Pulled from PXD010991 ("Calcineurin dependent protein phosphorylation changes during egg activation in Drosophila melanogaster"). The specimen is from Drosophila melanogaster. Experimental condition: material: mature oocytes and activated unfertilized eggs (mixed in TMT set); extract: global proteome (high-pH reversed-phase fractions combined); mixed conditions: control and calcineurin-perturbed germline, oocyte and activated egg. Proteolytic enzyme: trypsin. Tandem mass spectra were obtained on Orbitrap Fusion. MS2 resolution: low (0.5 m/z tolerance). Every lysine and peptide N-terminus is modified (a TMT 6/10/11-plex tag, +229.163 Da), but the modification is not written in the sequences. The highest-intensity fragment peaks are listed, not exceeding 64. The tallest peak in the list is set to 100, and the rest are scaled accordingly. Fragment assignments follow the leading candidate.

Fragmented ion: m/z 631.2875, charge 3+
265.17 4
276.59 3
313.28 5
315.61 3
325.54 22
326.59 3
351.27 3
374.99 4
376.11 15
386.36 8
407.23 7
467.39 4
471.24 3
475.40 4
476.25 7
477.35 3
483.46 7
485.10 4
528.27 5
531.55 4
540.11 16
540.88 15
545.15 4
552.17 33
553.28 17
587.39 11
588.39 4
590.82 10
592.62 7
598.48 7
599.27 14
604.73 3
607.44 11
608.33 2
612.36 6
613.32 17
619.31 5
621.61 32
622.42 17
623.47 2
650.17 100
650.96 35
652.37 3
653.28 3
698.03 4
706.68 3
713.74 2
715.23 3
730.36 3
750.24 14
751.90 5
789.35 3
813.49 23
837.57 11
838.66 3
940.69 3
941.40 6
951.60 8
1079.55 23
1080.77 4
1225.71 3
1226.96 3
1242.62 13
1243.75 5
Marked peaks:
386.36,y3+
407.23,y6++
471.24,y7++
476.25,b6++
528.27,y8++
540.11,b7++
552.17,y5-H3PO4+
587.39,b3+
588.39,b3+ iso1
621.61,b8++
650.17,y5+
750.24,b4+
813.49,y6+
837.57,b5+
838.66,b5+ iso1
941.40,y7+
951.60,b6+
1079.55,b7+
1242.62,b8+
1243.75,b8+ iso1
Peptide call: EIDYSNQYPS[+79.9663]PNR (99%)
Mods: phosphorylation on S10 | Chemical formula: C76[13C]4H120N20[15N]O30P | Precursor mass error: +2.9 ppm | Share of listed intensity explained: 52% | Protein: Chromodomain-helicase-DNA-binding protein 3 (Chd3, O16102) | Residues: 871-883 | Taxon: Drosophila melanogaster | Order not shown by the fragments: E1-D3, P9-S10, P11-R13